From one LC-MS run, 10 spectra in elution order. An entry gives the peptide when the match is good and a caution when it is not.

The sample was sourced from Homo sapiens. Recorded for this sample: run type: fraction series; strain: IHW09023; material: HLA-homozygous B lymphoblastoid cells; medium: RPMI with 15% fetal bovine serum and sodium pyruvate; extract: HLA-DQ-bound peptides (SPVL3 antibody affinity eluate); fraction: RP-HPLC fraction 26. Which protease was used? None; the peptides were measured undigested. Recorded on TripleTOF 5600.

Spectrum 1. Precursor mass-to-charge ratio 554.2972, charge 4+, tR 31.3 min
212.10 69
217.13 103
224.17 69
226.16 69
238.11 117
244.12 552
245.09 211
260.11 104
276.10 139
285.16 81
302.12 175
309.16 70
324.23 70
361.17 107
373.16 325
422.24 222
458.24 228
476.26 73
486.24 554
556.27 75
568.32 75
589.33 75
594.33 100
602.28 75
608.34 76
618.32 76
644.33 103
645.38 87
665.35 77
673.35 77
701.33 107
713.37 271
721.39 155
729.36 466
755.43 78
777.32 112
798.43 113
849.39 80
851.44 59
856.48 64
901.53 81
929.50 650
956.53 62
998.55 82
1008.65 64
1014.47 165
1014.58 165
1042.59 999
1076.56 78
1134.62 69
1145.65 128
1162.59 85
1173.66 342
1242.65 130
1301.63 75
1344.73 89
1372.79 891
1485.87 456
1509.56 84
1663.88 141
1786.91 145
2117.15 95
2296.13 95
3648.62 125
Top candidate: KMRMATPLLMQALPM[+15.9949]GALPQ
Match probability: 85%
Also possible: other (15%)
Share of listed intensity explained: 48%
Taxon: Homo sapiens
Residues the ladder does not order: K1-A5, T6-L8, Q11-A12, P14-G16, A17-L18, P19-Q20
Fragment assignments: 244.12 -> y2, 276.10 -> M[+15.9949]GA internal, 324.23 -> PLL internal, 373.16 -> PM[+15.9949]GA internal, 458.24 -> b12(3+), 486.24 -> PM[+15.9949]GAL internal, 618.32 -> b5, 729.36 -> y7, 798.43 -> b7-H2O, 856.48 -> b15-H2O(2+), 929.50 -> b8, 1042.59 -> b9, 1145.65 -> a10, 1173.66 -> b10, 1485.87 -> b13, 1786.91 -> b16

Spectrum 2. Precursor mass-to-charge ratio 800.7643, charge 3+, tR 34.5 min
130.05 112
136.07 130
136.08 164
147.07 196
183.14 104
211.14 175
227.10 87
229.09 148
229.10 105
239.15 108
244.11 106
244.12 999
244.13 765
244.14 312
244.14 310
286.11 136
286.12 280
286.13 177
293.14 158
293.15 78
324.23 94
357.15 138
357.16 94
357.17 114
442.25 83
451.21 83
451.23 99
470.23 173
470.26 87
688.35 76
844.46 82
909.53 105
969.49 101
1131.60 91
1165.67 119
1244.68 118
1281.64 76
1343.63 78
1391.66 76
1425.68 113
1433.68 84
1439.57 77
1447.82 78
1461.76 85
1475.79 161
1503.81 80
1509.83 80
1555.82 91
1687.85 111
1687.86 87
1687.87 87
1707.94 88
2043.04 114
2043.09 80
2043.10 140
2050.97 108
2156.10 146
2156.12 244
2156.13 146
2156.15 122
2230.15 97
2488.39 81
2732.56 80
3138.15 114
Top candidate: VSKMRM[+15.9949]ATPLLMQALPMGALPQ
Match probability: 45%
Also possible: VSKM[+15.9949]RMATPLLMQALPMGALPQ (45%)
Positional isomers that this scan does not fully resolve.
Taxon: Homo sapiens
Fragment assignments under the best match: 130.05 -> y1-NH3, 147.07 -> y1, 227.10 -> y2-NH3, 244.13 -> y2, 286.12 -> PMG internal, 293.15 -> b5-NH3(2+), 324.23 -> PLL internal, 357.16 -> PMGA internal, 470.23 -> PMGAL internal, 688.35 -> b12(2+), 844.46 -> b15(2+), 969.49 -> y18-NH3(2+), 1131.60 -> b10, 1244.68 -> b11, 1475.79 -> a13, 1503.81 -> b13, 1687.87 -> b15

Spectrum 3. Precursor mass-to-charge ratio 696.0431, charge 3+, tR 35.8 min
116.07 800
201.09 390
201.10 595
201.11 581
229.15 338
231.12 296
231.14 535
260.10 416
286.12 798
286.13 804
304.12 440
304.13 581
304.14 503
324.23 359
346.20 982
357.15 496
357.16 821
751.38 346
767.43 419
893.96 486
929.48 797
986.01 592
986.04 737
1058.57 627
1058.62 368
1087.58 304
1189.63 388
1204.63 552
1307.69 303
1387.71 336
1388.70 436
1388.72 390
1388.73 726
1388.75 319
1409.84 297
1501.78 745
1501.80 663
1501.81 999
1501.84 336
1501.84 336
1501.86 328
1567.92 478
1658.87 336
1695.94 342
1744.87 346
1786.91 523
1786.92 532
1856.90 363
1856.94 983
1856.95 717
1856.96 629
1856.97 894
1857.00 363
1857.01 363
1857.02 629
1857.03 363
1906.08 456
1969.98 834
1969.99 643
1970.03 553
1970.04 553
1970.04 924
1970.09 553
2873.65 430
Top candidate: KM[+15.9949]RMATPLLMQALPMGALP
Match probability: 45%
Also possible: KMRM[+15.9949]ATPLLMQALPMGALP (40%)
Positional isomers that this scan does not fully resolve.
Taxon: Homo sapiens
Fragment assignments under the best match: 116.07 -> y1, 229.15 -> y2, 751.38 -> b13(2+), 893.96 -> b16(2+), 929.48 -> b17(2+), 986.01 -> b18(2+), 1058.57 -> b9, 1189.63 -> b10, 1388.72 -> b12, 1501.81 -> b13, 1786.92 -> b16

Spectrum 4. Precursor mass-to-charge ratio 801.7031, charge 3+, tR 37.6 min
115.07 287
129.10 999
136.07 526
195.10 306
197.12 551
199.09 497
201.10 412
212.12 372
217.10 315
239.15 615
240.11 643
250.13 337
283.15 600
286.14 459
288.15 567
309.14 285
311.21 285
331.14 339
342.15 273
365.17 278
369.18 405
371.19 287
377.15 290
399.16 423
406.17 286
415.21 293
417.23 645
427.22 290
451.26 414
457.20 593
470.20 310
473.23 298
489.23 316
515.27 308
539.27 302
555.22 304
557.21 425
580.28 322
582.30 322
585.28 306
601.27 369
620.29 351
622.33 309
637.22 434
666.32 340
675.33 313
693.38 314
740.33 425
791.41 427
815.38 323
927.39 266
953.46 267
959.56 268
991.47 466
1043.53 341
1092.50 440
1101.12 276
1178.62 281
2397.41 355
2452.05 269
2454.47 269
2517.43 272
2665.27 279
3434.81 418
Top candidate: none found

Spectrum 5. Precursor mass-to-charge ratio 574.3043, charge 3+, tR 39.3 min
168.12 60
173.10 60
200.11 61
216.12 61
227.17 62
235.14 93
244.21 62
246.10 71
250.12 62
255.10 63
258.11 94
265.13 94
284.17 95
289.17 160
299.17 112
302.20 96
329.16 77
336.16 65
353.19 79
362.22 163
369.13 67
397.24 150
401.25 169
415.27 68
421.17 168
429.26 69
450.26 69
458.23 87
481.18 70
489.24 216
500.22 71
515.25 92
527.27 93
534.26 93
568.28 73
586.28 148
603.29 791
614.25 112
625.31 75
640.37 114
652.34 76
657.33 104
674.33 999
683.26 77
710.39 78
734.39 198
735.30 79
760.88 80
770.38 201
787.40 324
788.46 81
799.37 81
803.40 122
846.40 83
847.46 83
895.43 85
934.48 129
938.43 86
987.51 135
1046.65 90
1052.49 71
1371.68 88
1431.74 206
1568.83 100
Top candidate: TM[+15.9949]ASVPALQLTPANPPP
Match probability: 60%
Also possible: other (40%)
Fragment assignments: 568.28 -> p-H2O(3+), 603.29 -> b6, 674.33 -> b7, 787.40 -> b8, 788.46 -> y8-H2O, 934.48 -> y9

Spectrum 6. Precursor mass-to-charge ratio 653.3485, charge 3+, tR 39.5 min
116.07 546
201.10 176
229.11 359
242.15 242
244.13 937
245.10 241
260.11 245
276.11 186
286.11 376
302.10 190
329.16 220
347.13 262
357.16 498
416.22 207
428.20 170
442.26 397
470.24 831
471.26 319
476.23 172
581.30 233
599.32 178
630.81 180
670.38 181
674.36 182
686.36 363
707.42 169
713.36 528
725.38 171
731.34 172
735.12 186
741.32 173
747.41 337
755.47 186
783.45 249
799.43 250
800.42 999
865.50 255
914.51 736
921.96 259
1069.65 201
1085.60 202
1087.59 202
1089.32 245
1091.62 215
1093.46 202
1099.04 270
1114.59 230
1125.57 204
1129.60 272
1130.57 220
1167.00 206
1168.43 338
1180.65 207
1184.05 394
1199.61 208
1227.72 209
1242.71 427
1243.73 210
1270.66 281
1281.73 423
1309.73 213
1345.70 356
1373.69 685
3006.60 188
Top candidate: no reliable match

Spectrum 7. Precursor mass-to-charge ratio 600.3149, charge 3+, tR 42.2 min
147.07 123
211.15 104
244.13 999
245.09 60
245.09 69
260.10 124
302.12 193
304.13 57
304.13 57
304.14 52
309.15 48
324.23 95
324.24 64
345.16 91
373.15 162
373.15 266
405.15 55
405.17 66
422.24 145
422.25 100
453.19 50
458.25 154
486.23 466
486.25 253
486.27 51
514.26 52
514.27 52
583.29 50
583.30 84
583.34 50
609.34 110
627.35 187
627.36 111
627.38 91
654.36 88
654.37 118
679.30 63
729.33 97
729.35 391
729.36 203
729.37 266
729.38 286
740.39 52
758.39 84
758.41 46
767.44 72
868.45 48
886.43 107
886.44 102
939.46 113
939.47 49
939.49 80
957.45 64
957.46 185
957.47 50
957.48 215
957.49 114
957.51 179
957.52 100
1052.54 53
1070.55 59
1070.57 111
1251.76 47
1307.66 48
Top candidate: MATPLLMQALPM[+15.9949]GALPQ
Match probability: 99%
Share of listed intensity explained: 43%
Taxon: Homo sapiens
Residues the ladder does not order: M1-T3, P4-L5, P11-L15
Fragment assignments: 147.07 -> y1, 244.13 -> y2, 302.12 -> PM[+15.9949]G internal, 304.13 -> b3, 324.23 -> PLL internal, 373.15 -> PM[+15.9949]GA internal, 486.23 -> PM[+15.9949]GAL internal, 486.27 -> a5, 514.27 -> b5, 583.29 -> PM[+15.9949]GALP internal, 609.34 -> b6-H2O, 627.36 -> b6, 654.36 -> PLLMQA internal, 729.36 -> y7, 740.39 -> b7-H2O, 758.39 -> b7, 868.45 -> b8-H2O, 886.44 -> b8, 939.49 -> b9-H2O, 957.49 -> b9, 1052.54 -> b10-H2O, 1070.57 -> b10

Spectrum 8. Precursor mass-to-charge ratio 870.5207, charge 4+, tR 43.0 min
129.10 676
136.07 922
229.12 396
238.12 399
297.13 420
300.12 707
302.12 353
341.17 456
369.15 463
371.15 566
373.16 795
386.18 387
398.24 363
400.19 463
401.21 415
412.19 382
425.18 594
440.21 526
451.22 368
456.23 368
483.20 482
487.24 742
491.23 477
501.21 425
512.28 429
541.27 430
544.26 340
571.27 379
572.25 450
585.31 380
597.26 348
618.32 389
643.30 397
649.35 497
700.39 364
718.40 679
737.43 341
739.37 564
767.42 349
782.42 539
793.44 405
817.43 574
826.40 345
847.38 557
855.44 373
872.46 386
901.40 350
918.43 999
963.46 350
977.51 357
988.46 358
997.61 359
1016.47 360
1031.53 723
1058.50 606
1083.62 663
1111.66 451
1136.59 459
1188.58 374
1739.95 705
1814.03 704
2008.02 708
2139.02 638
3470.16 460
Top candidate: none found

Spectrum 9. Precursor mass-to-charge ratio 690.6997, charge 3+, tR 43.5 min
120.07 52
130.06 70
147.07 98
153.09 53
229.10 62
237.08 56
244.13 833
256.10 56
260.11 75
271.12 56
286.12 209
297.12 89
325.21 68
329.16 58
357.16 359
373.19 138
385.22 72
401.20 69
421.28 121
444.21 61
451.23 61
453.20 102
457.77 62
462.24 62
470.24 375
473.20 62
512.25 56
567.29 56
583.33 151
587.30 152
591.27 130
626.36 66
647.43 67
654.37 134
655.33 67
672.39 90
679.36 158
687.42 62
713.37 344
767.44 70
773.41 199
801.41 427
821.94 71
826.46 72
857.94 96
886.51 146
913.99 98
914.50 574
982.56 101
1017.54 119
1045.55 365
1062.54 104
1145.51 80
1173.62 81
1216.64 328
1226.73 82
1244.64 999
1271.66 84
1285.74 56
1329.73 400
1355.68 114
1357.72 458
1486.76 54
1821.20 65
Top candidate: MRMATPLLMQALPMGALPQ
Match probability: 99%
Share of listed intensity explained: 75%
Taxon: Homo sapiens
Residues the ladder does not order: M1-T5, P6-L7, P13-G15, A16-L17
Fragment assignments: 147.07 -> y1, 229.10 -> PM internal, 244.13 -> y2, 260.11 -> MQ internal, 271.12 -> b2-NH3, 286.12 -> PMG internal, 357.16 -> PMGA internal, 373.19 -> LMQ internal, 401.20 -> b7(2+), 457.77 -> b8(2+), 470.24 -> PMGAL internal, 473.20 -> b4-NH3, 583.33 -> PLLMQ internal, 587.30 -> b10(2+), 591.27 -> b5, 654.37 -> PLLMQA internal, 679.36 -> b12(2+), 713.37 -> y7, 801.41 -> b7, 821.94 -> b15(2+), 826.46 -> y8, 886.51 -> a8, 913.99 -> b17(2+), 914.50 -> b8, 1017.54 -> a9, 1045.55 -> b9, 1173.62 -> b10, 1216.64 -> a11, 1244.64 -> b11, 1329.73 -> a12, 1357.72 -> b12

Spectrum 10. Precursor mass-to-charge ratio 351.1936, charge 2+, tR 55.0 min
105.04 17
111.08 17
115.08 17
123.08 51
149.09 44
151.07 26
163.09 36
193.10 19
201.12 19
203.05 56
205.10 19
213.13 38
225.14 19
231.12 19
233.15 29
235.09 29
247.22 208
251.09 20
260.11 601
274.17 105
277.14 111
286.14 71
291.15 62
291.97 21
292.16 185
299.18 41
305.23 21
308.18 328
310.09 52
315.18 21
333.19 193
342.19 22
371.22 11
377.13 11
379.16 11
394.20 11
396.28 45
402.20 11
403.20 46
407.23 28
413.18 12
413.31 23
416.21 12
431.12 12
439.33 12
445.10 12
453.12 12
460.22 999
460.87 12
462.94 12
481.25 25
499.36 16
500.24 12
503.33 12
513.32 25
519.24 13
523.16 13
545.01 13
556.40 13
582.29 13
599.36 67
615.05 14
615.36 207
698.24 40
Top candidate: not identified